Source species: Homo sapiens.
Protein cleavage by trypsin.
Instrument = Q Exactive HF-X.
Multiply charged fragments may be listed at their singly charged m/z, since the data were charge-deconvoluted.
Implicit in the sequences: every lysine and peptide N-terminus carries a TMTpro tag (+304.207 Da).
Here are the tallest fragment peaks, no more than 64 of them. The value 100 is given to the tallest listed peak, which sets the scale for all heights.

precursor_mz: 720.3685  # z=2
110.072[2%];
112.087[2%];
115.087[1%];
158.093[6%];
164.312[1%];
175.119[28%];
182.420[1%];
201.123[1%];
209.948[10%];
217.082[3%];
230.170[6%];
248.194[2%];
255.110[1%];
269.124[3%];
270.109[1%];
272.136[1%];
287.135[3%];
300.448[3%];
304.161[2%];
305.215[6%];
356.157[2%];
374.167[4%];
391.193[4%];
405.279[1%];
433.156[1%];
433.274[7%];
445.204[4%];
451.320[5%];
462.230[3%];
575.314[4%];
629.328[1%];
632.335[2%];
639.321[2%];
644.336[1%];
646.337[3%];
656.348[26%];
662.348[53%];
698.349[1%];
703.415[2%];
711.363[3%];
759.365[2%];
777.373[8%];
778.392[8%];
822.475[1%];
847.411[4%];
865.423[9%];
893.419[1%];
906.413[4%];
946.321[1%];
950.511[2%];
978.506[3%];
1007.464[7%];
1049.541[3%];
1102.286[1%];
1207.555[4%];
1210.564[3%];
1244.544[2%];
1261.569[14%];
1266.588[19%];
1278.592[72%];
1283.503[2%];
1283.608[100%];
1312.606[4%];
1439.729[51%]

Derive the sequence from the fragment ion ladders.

Precursor: m/z 720.3685; charge: 2+; neutral mass: 1438.722 Da.

y series from the C-terminal end, starting value H2O + H+ (19.018):
y1 175.119: +156.101 = R
y2 304.161: +129.042 = E
y3 391.193: +87.032 = S
y4 462.230: +71.037 = A
y5 575.314: +113.084 = L/I
y6 662.348: +87.034 = S
y7 777.373: +115.025 = D
y8 906.413: +129.040 = E
y9 1007.464: +101.051 = T
End of the y ladder to MH+: 432.27 = Q with the terminal +304.21

The b ions, taken from the N-terminus, build up from a proton (1.007):
b1 433.274: +432.267 = Q with the terminal +304.21
b ion 778.392: +345.118 = a gap (residues unknown)
b ion 865.423: +87.031 = S
b ion 978.506: +113.083 = L/I
b ion 1049.541: +71.035 = A
Remaining mass between the last b ion and MH+ - H2O: 372.18 = possibly W + W

With a calculated mass of 1438.722 Da, QTEDSLASER is the matched peptide. The masses do not tell L from I, so that choice is not read from the ladders.

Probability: 0.99
Marked peaks:
y6	662.348
precursor	1439.729
y1	175.119
b5	865.423
b4	778.392
y7	777.373
b1	433.274
y9	1007.464
cleaved tag	305.215
y1-NH3	158.093
y3-NH3	374.167
y5	575.314
y8	906.413
b5-H2O	847.411
y3	391.193
y4-NH3	445.204
y4	462.230
b7	1049.541
b6	978.506
b3-NH3	646.337
precursor-H2O++	711.363
y2-NH3	287.135
Imm-R-NH3	112.087
a6	950.511
y2	304.161
y7-H2O	759.365
internal TEDS	433.156
a1	405.279
y6-H2O	644.336